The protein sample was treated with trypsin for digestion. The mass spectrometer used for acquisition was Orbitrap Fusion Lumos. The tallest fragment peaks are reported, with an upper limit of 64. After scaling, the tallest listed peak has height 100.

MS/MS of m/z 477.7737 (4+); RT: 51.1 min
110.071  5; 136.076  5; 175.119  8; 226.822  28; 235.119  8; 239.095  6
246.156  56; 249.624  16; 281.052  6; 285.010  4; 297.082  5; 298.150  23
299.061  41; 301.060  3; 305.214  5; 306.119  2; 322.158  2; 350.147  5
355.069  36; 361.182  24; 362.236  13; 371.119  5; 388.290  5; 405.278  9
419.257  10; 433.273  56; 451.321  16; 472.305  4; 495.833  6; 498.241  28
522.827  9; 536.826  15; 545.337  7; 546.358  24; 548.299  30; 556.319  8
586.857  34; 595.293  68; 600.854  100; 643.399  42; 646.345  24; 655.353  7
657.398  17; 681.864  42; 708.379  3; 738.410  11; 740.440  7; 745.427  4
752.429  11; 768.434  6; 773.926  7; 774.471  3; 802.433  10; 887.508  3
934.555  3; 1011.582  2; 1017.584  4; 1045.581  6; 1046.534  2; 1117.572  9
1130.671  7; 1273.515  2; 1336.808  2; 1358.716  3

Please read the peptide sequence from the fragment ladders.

The 4+ precursor at m/z 477.7737 corresponds to a neutral mass of 1907.066 Da.

y ladder, read from the C-terminal end, beginning with water plus a proton (19.018):
y1 175.119: +156.101 = R
y2 246.156: +71.037 = A
y3 361.182: +115.026 = D
y4 498.241: +137.059 = H
y5 595.293: +97.052 = P
y6 708.379: +113.086 = L/I
From the final y ion to the full peptide (MH+): 1199.69 = an unassigned stretch

b ladder (N-terminus first), start = proton (1.007):
b1 362.236: +361.229 = G with the terminal +304.21
b2 433.273: +71.037 = A
b3 546.358: +113.085 = L/I

Across the two ladders, b 546.358 to the complement of y 708.379: 654.34 = an unassigned stretch

The steps fix [TMTpro]-GAL[654.34]LPHDAR, where a mass stands for residues that they leave open. L stands for leucine or isoleucine, which have the same mass.

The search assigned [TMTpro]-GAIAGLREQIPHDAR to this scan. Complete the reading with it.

AGLREQ weighs 654.345, for the gap of 654.34.
The whole peptide comes to 1907.066 Da, against 1907.066 measured.

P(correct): 0.99
Peak annotations:
110.071 → imm. H
175.119 → y1
235.119 → int(PH)
246.156 → y2
249.624 → y4^2+
298.150 → y5^2+
305.214 → whole tag
350.147 → int(PHD)
361.182 → y3
362.236 → b1
405.278 → a2
433.273 → b2
472.305 → b7^2+
498.241 → y4
536.826 → b8^2+
546.358 → b3
595.293 → y5
600.854 → b9^2+
646.345 → y11^2+
657.398 → b10^2+
681.864 → y12^2+
708.379 → y6
738.410 → y13^2+
773.926 → y14^2+